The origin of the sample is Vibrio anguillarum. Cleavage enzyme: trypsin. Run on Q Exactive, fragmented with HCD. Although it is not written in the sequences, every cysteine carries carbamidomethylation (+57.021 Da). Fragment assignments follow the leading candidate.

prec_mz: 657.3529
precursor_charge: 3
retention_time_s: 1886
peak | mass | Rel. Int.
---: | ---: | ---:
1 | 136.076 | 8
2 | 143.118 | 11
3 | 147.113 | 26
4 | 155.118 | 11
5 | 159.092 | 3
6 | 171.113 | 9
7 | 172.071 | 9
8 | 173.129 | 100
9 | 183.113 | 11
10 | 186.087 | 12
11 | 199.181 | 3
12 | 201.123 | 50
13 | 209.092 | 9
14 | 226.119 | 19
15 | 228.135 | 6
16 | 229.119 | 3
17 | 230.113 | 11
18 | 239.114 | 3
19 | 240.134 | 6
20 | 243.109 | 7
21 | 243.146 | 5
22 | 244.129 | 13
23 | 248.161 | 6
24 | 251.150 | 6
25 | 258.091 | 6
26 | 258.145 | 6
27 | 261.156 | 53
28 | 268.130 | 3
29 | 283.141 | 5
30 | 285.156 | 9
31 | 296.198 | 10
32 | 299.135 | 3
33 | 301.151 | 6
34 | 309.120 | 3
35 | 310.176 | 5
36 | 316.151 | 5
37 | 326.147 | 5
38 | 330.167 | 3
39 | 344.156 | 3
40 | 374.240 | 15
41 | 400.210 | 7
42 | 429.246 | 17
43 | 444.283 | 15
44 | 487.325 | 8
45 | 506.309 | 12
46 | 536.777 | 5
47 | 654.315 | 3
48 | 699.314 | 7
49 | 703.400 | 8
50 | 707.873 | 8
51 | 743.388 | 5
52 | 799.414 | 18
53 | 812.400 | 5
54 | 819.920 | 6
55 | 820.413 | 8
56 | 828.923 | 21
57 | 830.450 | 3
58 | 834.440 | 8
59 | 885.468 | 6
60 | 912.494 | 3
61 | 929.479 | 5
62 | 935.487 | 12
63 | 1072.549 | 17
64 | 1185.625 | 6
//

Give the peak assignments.
- 173.129: a2+
- 261.156: y2+
- 201.123: b2+
- 147.113: y1+
- 828.923: y15++
- 1072.549: y9+
- 374.240: y3+
- 244.129: y2-NH3+
- 935.487: y8+
- 186.087: int NA
- 183.113: b2-H2O+
- 143.118: int LG-CO
- 230.113: int TQ
- 296.198: b3-H2O+
- 285.156: int LGN
- 171.113: int LG
- 172.071: int GN
- 707.873: y12++
- 487.325: y4+
- 820.413: y15-NH3++
- 834.440: y7+
- 703.400: y6+
- 243.109: int GNA
- 301.151: int ATQ
- 251.150: int IH
- 240.134: int SLG-H2O
- 1185.625: y10+
- 228.135: int LN
- 819.920: y15-H2O++
- 885.468: y16++
- 258.145: int SLG
- 743.388: y13++
- 243.146: y2-H2O+
- 283.141: int ATQ-H2O
- 536.777: y9++
- 330.167: int SEL
- 239.114: int HT
- 344.156: int GNAT

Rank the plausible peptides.
LSLGNATQIHTMSELLNK
Match probability: 0.99
Close rivals: none

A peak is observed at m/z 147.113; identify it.
Peak at m/z 147.113, assigned y1+: the last residue (K), charge 1+.